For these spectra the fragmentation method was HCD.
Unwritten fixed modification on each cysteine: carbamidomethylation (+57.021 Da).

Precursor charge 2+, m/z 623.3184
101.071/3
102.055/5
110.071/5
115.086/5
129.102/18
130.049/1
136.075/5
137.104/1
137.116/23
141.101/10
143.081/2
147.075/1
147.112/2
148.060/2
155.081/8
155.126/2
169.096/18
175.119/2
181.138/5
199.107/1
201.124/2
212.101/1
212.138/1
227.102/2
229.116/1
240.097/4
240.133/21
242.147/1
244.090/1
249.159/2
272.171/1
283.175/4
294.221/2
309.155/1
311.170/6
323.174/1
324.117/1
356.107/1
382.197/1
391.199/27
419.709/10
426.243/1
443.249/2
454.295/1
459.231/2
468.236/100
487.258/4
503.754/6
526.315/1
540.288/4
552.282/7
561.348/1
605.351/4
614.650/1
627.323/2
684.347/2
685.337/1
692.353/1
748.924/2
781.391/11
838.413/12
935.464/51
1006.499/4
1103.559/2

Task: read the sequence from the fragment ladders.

The precursor sits at m/z 623.3184 with charge 2+, so the neutral mass is 1244.622 Da.

y-ion ladder, read starting at the C-terminus, from H2O plus a proton (19.018):
y1 175.119: +156.101 = R
y2 272.171: +97.052 = P
y4 426.243: +154.072 = possibly G + P (order not shown)
y? 540.288: +114.045 = tentatively N, or G + G
y? 627.323: +87.035 = S
y? 684.347: +57.024 = G
y? 781.391: +97.044 = P
y? 838.413: +57.022 = G
y? 935.464: +97.051 = P
y? 1006.499: +71.035 = A
y? 1103.559: +97.060 = P
Last y ion to MH+: 142.07 = tentatively A + A

b series, read from the N-terminus, starting from a proton (1.007):
b2 143.081: +142.074 = tentatively A + A
b3 240.133: +97.052 = P
b4 311.170: +71.037 = A

Combined: [142.074 Da]PAPGPGS[114.045 Da][154.072 Da]PR. These steps give only the mass of each gap.

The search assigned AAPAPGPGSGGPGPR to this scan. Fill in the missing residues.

142.074 Da is AA, whose residues add up to 142.074.
114.045 Da is GG, whose residues add up to 114.043.
154.072 Da is PG, whose residues add up to 154.074.
Whole peptide: calculated 1244.626 Da, measured 1244.622.

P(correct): 0.99
What each peak is: 468.236 y(11)++, 935.464 y(11), 391.199 y(9)++, 240.133 b(3), 169.096 AP internal, 838.413 y(10), 781.391 y(9), 141.101 AP-CO internal, 419.709 y(10)++, 155.081 PG internal, 552.282 y(13)++, 503.754 y(12)++, 311.170 b(4), 115.086 a(2), 540.288 y(6), 1006.499 y(12), 283.175 a(4), 459.231 y(11)-H2O++, 627.323 y(7), 684.347 y(8), 175.119 y(1), 143.081 b(2), 1103.559 y(13), 426.243 y(4), 212.101 GPG internal, 309.155 PGPG internal, 272.171 y(2), 382.197 y(9)-H2O++, 212.138 a(3)